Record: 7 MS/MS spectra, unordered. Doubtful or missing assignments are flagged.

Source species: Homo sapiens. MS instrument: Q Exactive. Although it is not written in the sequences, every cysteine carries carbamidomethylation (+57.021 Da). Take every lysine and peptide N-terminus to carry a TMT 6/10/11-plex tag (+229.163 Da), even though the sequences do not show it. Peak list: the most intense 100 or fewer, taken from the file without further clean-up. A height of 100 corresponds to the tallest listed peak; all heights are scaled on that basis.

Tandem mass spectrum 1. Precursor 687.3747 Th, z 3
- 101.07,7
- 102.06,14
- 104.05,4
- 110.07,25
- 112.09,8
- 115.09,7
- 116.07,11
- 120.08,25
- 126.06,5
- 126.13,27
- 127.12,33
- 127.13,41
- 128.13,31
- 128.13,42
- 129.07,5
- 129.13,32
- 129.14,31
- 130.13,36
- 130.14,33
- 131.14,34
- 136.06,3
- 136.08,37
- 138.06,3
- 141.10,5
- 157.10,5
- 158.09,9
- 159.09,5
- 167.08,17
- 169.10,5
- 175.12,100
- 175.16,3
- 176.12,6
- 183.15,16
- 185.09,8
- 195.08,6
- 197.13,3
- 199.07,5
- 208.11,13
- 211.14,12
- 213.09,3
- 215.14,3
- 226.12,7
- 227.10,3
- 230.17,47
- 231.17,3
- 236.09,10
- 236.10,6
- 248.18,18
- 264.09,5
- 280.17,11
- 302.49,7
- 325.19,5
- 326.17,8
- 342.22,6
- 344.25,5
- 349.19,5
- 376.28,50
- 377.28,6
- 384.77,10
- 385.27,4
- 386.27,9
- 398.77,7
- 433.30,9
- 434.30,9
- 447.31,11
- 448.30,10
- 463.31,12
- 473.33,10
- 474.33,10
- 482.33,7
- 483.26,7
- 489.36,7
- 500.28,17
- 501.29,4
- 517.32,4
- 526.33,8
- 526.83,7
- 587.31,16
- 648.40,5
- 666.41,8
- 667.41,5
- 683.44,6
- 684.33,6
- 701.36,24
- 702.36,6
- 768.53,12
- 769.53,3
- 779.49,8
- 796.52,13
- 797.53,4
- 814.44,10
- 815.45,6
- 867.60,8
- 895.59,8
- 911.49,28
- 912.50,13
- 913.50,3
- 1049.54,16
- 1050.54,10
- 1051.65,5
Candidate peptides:
1. RIPSIVSS[Phospho]PLNSPLDR (0.90)
2. RIPSIVS[Phospho]SPLNSPLDR (0.10)
Same sequence; the site is what is uncertain.
PTMs: phosphorylation on S8; Monoisotopic mass: 2059.1030 Da; Bonds covered: 10 of 15; Organism: Homo sapiens
Ion assignments under the best match: 175.12 y1; 500.28 y4; 587.31 y5; 701.36 y6; 814.44 y7; 911.49 y8; 386.27 b1; 683.44 b4; 342.22 b4++; 796.52 b5; 398.77 b5++; 895.59 b6; 448.30 b6++; 158.09 y1-NH3; 483.26 y4-NH3; 684.33 y6-NH3; 482.33 b2-NH3; 666.41 b4-NH3; 779.49 b5-NH3; 1051.65 b8-H3PO4; 526.33 b8-H3PO4++; 768.53 a5; 867.60 a6; 325.19 internal-PLN; 326.17 internal-PLD; 112.09 immonium R-NH3; 230.17 intact tag; 126.13 reporter ion; 127.12 reporter ion; 127.13 reporter ion; 128.13 reporter ion; 128.13 reporter ion; 129.13 reporter ion; 129.14 reporter ion; 130.13 reporter ion; 130.14 reporter ion; 131.14 reporter ion; 176.12 y1 M+1; 231.17 intact tag M+1; 501.29 y4 M+1; 526.83 b8-H3PO4++ M+1; 667.41 b4-NH3 M+1; 702.36 y6 M+1; 769.53 a5 M+1; 797.53 b5 M+1; 815.45 y7 M+1; 912.50 y8 M+1; 913.50 y8 M+2

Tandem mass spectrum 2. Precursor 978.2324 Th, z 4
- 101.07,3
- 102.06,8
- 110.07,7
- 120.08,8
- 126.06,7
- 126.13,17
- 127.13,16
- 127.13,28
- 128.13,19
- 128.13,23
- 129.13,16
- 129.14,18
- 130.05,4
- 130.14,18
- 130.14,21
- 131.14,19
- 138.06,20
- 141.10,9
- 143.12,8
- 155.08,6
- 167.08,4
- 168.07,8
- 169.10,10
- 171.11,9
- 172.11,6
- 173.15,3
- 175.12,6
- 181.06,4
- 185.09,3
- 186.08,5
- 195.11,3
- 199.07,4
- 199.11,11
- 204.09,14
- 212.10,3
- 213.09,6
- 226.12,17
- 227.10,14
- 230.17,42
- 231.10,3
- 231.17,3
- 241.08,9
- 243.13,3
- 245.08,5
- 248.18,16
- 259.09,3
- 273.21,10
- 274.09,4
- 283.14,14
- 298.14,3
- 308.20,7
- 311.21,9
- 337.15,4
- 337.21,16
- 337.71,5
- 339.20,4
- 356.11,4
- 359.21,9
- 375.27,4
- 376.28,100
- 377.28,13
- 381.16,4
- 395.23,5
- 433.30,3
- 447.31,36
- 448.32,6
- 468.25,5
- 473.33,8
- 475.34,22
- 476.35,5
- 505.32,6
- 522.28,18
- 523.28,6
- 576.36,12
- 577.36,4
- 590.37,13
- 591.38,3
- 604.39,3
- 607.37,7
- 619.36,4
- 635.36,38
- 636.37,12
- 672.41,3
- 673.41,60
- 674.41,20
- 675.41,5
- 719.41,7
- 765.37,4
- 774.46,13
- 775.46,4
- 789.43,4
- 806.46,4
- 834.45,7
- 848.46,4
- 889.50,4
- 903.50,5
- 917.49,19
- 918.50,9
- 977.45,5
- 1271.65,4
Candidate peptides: no reliable match

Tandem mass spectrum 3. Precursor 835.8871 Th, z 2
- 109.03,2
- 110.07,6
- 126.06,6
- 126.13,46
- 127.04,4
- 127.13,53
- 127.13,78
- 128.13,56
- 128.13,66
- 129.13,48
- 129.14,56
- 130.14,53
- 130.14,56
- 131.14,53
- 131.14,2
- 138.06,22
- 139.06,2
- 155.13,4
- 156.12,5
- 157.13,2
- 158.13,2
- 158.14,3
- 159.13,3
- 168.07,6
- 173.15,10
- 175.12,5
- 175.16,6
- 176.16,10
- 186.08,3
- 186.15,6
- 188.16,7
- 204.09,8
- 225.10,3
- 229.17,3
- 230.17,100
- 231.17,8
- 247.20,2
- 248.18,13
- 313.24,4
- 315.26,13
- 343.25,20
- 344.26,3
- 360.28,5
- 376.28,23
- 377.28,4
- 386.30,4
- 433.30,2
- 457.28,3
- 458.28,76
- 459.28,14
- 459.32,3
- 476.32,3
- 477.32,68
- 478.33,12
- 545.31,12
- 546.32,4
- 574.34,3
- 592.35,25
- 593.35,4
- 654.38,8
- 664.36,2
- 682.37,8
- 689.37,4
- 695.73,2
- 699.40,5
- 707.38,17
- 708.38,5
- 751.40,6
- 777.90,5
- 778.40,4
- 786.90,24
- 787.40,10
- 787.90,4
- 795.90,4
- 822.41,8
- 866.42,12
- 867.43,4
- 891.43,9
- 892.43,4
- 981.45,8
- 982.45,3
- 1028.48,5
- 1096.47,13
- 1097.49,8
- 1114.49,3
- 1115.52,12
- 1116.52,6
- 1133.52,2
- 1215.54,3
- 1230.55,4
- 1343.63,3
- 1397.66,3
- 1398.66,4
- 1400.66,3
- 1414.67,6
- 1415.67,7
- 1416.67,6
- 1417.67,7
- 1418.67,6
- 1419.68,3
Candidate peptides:
1. LDSHS[Phospho]DDDTK (0.99)
PTMs: phosphorylation on S5; Monoisotopic mass: 1669.7602 Da; Bonds covered: 9 of 9; Organism: Homo sapiens
Ion assignments: 376.28 y1; 477.32 y2; 592.35 y3; 707.38 y4; 822.41 y5; 343.25 b1; 458.28 b2; 545.31 b3; 682.37 b4; 459.32 y2-H2O; 574.34 y3-H2O; 689.37 y4-H2O; 891.43 y6-H3PO4; 1028.48 y7-H3PO4; 1115.52 y8-H3PO4; 1230.55 y9-H3PO4; 664.36 b4-H2O; 751.40 b5-H3PO4; 866.42 b6-H3PO4; 981.45 b7-H3PO4; 1096.47 b8-H3PO4; 315.26 a1; 654.38 a4; 786.90 precursor-H3PO4++; 225.10 internal-SH; 110.07 immonium H; 230.17 intact tag; 126.13 reporter ion; 127.13 reporter ion; 127.13 reporter ion; 128.13 reporter ion; 128.13 reporter ion; 129.13 reporter ion; 129.14 reporter ion; 130.14 reporter ion; 130.14 reporter ion; 131.14 reporter ion; 131.14 reporter ion; 231.17 intact tag M+1; 344.26 b1 M+1; 377.28 y1 M+1; 459.28 b2 M+1; 478.33 y2 M+1; 546.32 b3 M+1; 593.35 y3 M+1; 708.38 y4 M+1; 787.40 precursor-H3PO4++ M+1; 787.90 precursor-H3PO4++ M+2; 867.43 b6-H3PO4 M+1; 892.43 y6-H3PO4 M+1; 982.45 b7-H3PO4 M+1; 1097.49 b8-H3PO4 M+1; 1116.52 y8-H3PO4 M+1

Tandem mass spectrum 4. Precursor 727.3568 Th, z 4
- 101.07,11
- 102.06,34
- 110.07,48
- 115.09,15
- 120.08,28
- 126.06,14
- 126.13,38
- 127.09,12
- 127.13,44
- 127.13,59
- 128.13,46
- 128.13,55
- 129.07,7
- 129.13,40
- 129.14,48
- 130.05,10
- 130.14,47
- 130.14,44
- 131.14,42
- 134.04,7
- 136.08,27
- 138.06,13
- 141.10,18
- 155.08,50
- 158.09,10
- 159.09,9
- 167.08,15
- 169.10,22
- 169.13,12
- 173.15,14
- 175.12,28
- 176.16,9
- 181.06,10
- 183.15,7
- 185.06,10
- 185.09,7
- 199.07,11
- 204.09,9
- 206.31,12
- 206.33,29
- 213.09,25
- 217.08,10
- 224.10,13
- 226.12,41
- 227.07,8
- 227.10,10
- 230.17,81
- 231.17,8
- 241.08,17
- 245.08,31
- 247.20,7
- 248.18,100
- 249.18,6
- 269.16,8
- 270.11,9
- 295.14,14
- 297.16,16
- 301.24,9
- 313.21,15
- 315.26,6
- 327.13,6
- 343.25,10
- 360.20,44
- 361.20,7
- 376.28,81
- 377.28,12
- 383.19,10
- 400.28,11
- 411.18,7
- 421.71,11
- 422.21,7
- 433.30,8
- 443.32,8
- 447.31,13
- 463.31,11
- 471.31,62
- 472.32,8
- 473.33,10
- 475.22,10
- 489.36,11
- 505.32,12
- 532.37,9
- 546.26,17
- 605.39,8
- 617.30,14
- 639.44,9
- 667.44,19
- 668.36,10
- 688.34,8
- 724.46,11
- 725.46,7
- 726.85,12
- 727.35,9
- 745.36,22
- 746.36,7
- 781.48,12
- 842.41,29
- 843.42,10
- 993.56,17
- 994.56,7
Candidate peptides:
1. LGAPVGGPDPQS[Phospho]PGLDEPAPGAAADGGAR (0.90)
PTMs: phosphorylation on S12; Monoisotopic mass: 2905.3810 Da; Bonds covered: 15 of 28; Organism: Homo sapiens
Ion assignments: 175.12 y1; 360.20 y4; 475.22 y5; 546.26 y6; 617.30 y7; 688.34 y8; 745.36 y9; 842.41 y10; 421.71 y10++; 343.25 b1; 400.28 b2; 471.31 b3; 667.44 b5; 724.46 b6; 781.48 b7; 993.56 b9; 158.09 y1-NH3; 315.26 a1; 443.32 a3; 639.44 a5; 727.35 precursor++++; 226.12 internal-GAP; 270.11 internal-GPD; 297.16 internal-APGA; 327.13 internal-GGPD; 383.19 internal-PGLD; 101.07 immonium Q; 102.06 immonium E; 230.17 intact tag; 126.13 reporter ion; 127.13 reporter ion; 127.13 reporter ion; 128.13 reporter ion; 128.13 reporter ion; 129.13 reporter ion; 129.14 reporter ion; 130.14 reporter ion; 130.14 reporter ion; 131.14 reporter ion; 231.17 intact tag M+1; 361.20 y4 M+1; 422.21 y10++ M+1; 472.32 b3 M+1; 725.46 b6 M+1; 746.36 y9 M+1; 843.42 y10 M+1; 994.56 b9 M+1

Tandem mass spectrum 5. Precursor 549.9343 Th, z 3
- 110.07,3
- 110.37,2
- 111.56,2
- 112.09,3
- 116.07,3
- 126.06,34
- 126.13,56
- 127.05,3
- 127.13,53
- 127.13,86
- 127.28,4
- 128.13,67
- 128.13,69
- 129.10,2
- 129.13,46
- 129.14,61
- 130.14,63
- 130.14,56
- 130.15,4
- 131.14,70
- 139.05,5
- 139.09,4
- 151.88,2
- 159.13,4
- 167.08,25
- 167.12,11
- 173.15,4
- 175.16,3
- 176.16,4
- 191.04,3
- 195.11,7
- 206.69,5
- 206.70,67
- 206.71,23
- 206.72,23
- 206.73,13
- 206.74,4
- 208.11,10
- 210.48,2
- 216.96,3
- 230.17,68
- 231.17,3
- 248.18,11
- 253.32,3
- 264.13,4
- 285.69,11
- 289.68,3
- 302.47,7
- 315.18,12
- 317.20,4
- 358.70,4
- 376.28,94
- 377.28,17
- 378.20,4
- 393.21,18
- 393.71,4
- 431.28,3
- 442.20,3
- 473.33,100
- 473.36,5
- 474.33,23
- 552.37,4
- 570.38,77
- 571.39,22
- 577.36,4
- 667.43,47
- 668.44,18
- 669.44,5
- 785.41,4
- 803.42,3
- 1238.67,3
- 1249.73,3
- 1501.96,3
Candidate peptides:
1. SRSS[Phospho]SS[Phospho]PPPK (0.45)
2. SRS[Phospho]SSS[Phospho]PPPK (0.40)
3. S[Phospho]RSSSS[Phospho]PPPK (0.05)
Same sequence; the site is what is uncertain.
Organism: Homo sapiens
Ion assignments under the best match: 376.28 y1; 473.33 y2; 570.38 y3; 285.69 y3++; 667.43 y4; 317.20 b1; 552.37 y3-H2O; 315.18 b4-H3PO4++; 358.70 b5-H3PO4++; 442.20 b6-H3PO4++; 167.12 internal-PP-CO; 195.11 internal-PP; 112.09 immonium R-NH3; 230.17 intact tag; 126.13 reporter ion; 127.13 reporter ion; 127.13 reporter ion; 128.13 reporter ion; 128.13 reporter ion; 129.13 reporter ion; 129.14 reporter ion; 130.14 reporter ion; 130.14 reporter ion; 130.15 reporter ion; 131.14 reporter ion; 231.17 intact tag M+1; 377.28 y1 M+1; 474.33 y2 M+1; 571.39 y3 M+1; 668.44 y4 M+1; 669.44 y4 M+2

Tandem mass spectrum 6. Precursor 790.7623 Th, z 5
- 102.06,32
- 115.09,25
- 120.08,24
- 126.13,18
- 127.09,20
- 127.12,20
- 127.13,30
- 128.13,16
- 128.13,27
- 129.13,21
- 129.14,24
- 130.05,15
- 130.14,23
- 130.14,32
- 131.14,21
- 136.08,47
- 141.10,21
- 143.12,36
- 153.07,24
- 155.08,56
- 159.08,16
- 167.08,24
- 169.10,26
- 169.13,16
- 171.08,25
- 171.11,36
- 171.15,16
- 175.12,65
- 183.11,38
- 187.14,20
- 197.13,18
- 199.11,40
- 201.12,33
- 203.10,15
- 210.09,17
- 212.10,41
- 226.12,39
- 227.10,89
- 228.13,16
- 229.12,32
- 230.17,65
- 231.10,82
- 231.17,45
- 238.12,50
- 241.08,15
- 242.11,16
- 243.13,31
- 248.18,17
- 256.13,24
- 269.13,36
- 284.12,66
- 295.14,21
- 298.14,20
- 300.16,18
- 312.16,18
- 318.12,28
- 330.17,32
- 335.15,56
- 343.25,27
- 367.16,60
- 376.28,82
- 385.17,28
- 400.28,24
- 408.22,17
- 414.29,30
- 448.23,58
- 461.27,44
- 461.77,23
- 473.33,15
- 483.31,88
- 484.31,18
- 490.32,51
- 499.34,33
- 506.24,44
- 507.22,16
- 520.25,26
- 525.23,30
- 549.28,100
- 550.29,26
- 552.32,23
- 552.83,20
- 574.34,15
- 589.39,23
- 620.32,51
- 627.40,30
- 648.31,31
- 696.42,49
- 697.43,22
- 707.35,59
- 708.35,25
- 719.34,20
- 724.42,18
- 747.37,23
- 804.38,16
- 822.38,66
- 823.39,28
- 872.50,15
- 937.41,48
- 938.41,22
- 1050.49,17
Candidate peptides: no reliable match

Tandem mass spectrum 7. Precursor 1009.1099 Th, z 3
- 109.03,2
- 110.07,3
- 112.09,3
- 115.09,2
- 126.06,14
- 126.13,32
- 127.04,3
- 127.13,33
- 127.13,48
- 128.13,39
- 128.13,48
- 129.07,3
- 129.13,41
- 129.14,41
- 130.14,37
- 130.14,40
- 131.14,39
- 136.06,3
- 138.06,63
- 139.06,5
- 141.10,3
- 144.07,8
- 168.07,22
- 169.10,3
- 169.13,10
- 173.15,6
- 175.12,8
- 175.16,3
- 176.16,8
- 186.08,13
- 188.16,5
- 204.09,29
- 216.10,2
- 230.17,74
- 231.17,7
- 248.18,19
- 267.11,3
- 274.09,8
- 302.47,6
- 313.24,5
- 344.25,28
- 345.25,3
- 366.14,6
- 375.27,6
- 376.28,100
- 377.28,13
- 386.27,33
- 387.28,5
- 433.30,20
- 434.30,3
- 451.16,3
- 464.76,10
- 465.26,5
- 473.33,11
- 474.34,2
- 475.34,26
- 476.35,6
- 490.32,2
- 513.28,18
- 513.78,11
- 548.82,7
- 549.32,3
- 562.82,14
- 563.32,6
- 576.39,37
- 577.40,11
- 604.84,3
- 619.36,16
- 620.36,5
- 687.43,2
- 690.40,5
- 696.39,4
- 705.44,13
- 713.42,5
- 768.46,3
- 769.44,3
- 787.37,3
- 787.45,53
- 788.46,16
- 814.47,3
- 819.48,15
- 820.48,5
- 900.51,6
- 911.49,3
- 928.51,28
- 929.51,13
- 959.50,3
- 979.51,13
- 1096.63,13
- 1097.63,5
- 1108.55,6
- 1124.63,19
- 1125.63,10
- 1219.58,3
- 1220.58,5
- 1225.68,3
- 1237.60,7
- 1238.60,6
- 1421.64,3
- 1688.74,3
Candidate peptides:
1. RPTETNPVTS[Phospho]NS[Phospho]DEECNETVK (0.85)
2. RPTETNPVT[Phospho]SNS[Phospho]DEECNETVK (0.05)
Same sequence; the site is what is uncertain.
PTMs: phosphorylation on S10 and phosphorylation on S12; Monoisotopic mass: 3024.3190 Da; Bonds covered: 15 of 20; Organism: Homo sapiens
Ion assignments under the best match: 376.28 y1; 475.34 y2; 576.39 y3; 705.44 y4; 819.48 y5; 979.51 y6; 1108.55 y7; 1237.60 y8; 386.27 b1; 713.42 b4; 814.47 b5; 928.51 b6; 464.76 b6++; 513.28 b7++; 1124.63 b8; 562.82 b8++; 1225.68 b9; 687.43 y4-H2O; 1219.58 y8-H2O; 1421.64 y10-H3PO4; 696.39 b4-NH3; 911.49 b6-NH3; 900.51 a6; 1096.63 a8; 216.10 internal-TN; 112.09 immonium R-NH3; 230.17 intact tag; 126.13 reporter ion; 127.13 reporter ion; 127.13 reporter ion; 128.13 reporter ion; 128.13 reporter ion; 129.13 reporter ion; 129.14 reporter ion; 130.14 reporter ion; 130.14 reporter ion; 131.14 reporter ion; 231.17 intact tag M+1; 377.28 y1 M+1; 387.28 b1 M+1; 465.26 b6++ M+1; 476.35 y2 M+1; 513.78 b7++ M+1; 563.32 b8++ M+1; 577.40 y3 M+1; 820.48 y5 M+1; 929.51 b6 M+1; 1097.63 a8 M+1; 1125.63 b8 M+1; 1238.60 y8 M+1